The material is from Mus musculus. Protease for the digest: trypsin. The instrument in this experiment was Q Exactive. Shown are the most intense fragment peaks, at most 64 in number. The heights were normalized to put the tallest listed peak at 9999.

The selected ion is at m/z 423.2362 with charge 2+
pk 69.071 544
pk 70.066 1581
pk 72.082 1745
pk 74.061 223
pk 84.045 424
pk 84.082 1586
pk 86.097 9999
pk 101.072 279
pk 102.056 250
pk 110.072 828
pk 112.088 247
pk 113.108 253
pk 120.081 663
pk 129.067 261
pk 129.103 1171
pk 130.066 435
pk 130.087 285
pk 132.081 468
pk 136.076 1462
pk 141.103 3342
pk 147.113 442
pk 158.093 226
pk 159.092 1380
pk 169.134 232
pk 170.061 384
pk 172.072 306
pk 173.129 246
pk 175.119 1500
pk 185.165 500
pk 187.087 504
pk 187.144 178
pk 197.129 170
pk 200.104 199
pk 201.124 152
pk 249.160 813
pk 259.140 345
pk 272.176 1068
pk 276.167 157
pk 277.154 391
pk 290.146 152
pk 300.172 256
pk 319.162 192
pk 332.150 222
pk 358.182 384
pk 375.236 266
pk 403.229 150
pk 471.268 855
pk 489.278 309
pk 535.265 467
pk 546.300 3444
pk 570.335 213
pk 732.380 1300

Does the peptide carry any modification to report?
Nope.

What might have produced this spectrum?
{"IWGNVTR": 0.99}

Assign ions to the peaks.
immonium V at 72.082, immonium T at 74.061, immonium L/I at 86.097, immonium R-NH3 at 112.088, y1-NH3 at 158.093, immonium W at 159.092, internal GN at 172.072, internal VT-CO at 173.129, y1 at 175.119, internal VT at 201.124, y2-NH3 at 259.140, a2 at 272.176, y2 at 276.167, b2 at 300.172, y6-NH3++ at 358.182, y3 at 375.236, y4-H2O at 471.268, y4 at 489.278, y5 at 546.300, y6 at 732.380

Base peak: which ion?
m/z 86.097 is due to immonium L/I, that is, the immonium ion of leucine or isoleucine.